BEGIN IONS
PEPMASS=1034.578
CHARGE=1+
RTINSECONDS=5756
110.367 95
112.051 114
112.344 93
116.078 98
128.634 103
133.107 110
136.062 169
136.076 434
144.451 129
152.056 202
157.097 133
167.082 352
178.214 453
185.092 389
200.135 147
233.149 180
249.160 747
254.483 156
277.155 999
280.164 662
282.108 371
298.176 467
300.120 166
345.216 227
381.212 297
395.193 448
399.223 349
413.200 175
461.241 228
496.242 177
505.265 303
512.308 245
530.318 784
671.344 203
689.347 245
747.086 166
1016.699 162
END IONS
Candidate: YLLDPSITL
Reliability: near certain
Elemental formula: C49H79N9O15
Calculated monoisotopic mass: 1033.5696 Da
Bond coverage: 4 of 8
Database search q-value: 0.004
Species: Homo sapiens
Observed mass: 1033.571 Da
Order not shown by the fragments: Y1-L2, L3-D4, P5-S6, T8-L9
Peak assignments: y2 = 233.149, y5 = 530.318, b2 = 277.155, b4 = 505.265, b6 = 689.347, y5-H2O = 512.308, b6-H2O = 671.344, a2 = 249.160, int. PSI-H2O = 280.164, int. DPS-H2O = 282.108, int. PSI = 298.176, int. DPS = 300.120, int. PSIT = 399.223, int. LDPS = 413.200, immonium Y = 136.076

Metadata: The sample comes from Homo sapiens. Sample conditions: extract: HLA-I bound peptides (immunoprecipitation). Keep in mind that nobody digested this sample with a protease before measuring it. Fragmentation was carried out by HCD, with Orbitrap Fusion Lumos as the instrument.